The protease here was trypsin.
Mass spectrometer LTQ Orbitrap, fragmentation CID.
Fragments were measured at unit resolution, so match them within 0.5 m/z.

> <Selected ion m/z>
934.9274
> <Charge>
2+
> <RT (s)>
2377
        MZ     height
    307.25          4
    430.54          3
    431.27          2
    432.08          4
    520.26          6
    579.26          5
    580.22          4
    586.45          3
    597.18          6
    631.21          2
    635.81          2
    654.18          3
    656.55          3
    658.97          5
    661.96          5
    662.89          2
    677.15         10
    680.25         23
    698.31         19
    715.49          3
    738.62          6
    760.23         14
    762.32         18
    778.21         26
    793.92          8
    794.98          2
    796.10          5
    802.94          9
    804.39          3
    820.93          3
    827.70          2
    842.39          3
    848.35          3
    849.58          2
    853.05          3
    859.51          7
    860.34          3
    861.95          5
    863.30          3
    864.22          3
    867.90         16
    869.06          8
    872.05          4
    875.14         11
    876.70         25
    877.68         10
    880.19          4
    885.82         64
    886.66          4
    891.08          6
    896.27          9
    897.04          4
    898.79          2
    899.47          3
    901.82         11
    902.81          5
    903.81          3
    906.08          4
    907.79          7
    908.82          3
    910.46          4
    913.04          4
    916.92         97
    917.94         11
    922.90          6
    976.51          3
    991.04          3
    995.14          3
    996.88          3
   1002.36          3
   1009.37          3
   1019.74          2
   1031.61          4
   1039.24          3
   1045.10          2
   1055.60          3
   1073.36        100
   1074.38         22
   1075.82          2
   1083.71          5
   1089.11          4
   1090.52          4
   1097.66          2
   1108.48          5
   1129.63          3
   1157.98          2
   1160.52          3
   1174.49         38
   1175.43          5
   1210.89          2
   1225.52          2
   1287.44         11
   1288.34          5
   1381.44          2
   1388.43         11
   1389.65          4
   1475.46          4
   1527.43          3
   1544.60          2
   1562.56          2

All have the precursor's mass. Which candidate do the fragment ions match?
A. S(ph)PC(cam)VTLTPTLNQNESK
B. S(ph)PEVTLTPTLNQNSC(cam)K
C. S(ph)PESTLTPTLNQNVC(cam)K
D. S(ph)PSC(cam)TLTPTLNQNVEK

Option: C; peptide: S(ph)PESTLTPTLNQNVC(cam)K.

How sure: 98%
Peak identities: 520.26 -> y4, 597.18 -> b6-H3PO4, 677.15 -> b6-H2O, 698.31 -> b7-H3PO4, 762.32 -> y6, 778.21 -> b7-H2O, 796.10 -> b7, 802.94 -> y14^2+, 875.14 -> y7 or b8-H2O, 885.82 -> prec-H3PO4^2+, 896.27 -> b9-H3PO4, 1009.37 -> b10-H3PO4, 1073.36 -> y9, 1074.38 -> y9 isotope, 1174.49 -> y10, 1175.43 -> y10 isotope, 1287.44 -> y11, 1288.34 -> y11 isotope, 1388.43 -> y12, 1475.46 -> y13, 1544.60 -> b14-H2O, 1562.56 -> b14